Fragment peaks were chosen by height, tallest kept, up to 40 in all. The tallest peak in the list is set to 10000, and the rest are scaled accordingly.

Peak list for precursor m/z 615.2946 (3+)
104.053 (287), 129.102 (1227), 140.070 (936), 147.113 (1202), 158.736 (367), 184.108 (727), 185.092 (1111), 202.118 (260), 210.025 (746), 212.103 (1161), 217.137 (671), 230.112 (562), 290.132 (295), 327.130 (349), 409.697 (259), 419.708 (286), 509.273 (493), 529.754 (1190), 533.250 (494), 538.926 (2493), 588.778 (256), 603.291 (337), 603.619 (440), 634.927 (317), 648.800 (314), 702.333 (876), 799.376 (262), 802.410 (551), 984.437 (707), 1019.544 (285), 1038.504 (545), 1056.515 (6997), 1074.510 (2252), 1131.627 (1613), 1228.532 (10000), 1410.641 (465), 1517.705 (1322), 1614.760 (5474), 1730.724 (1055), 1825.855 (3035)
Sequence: QTPNDLTGEHSC[+57.0215]IMLK (very likely)
Mods: carbamidomethylation on C12
Error: +0.8 ppm
Bond coverage: 5 of 15
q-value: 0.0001
Organism: Homo sapiens
Measured neutral mass: 1842.862 Da
Order not fixed by the main ion series: Q1-T2, D5-T7, G8-L15
Matched peaks:
104.053 (287) <immonium M>, 129.102 (1227) <y_1-H2O>, 140.070 (936) <unknown>, 147.113 (1202) <y_1>, 158.736 (367) <unknown>, 184.108 (727) <unknown>, 185.092 (1111) <unknown>, 202.118 (260) <a_2>, 210.025 (746) <unknown>, 212.103 (1161) <b_2-H2O>, 217.137 (671) <unknown>, 230.112 (562) <b_2>, 290.132 (295) <unknown>, 327.130 (349) <internal PND>, 409.697 (259) <unknown>, 419.708 (286) <unknown>, 509.273 (493) <unknown>, 529.754 (1190) <unknown>, 533.250 (494) <unknown>, 538.926 (2493) <y_14+++>, 588.778 (256) <unknown>, 603.291 (337) <unknown>, 603.619 (440) <unknown>, 634.927 (317) <unknown>, 648.800 (314) <unknown>, 702.333 (876) <y_12++>, 799.376 (262) <y_14-NH3++>, 802.410 (551) <unknown>, 984.437 (707) <unknown>, 1019.544 (285) <unknown>, 1038.504 (545) <unknown>, 1056.515 (6997) <unknown>, 1074.510 (2252) <y_9>, 1131.627 (1613) <unknown>, 1228.532 (10000) <unknown>, 1410.641 (465) <unknown>, 1517.705 (1322) <y_13>, 1614.760 (5474) <y_14>, 1730.724 (1055) <unknown>, 1825.855 (3035) <unknown>

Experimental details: The sample analysed here came from Homo sapiens. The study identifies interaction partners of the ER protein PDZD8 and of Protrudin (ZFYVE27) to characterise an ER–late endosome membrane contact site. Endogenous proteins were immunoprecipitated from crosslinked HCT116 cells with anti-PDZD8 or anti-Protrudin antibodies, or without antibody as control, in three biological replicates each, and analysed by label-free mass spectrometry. Recorded for this sample: strain: HCT116; material: cells; treatment: DSP crosslinking; extract: immunoprecipitation, on-bead tryptic digest. The protease here was trypsin. These spectra were measured on Q Exactive Plus. The software merged each recognised isotope cluster into one peak at charge 1.